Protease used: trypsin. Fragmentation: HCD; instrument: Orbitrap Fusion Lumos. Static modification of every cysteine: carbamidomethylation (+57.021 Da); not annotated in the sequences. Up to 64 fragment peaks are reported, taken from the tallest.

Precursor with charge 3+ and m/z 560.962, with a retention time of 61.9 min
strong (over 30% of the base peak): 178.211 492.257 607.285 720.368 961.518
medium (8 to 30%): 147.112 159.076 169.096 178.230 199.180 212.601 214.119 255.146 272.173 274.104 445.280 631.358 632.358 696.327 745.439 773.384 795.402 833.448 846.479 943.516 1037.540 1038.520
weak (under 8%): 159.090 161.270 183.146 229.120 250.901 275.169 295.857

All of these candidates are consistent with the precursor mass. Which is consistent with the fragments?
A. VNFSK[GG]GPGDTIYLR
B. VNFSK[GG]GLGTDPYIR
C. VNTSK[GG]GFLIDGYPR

Answer: C (VNTSK[GG]GFLIDGYPR). How many b and y ions match? 1 for A, 1 for B and 8 for C.

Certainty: 99%
Annotated peaks:
214.119,b2
229.120,int(ID)
255.146,y2-NH3
272.173,y2
492.257,y4
607.285,y5
720.368,y6
833.448,y7
943.516,b8-H2O
961.518,b8
1037.540,y9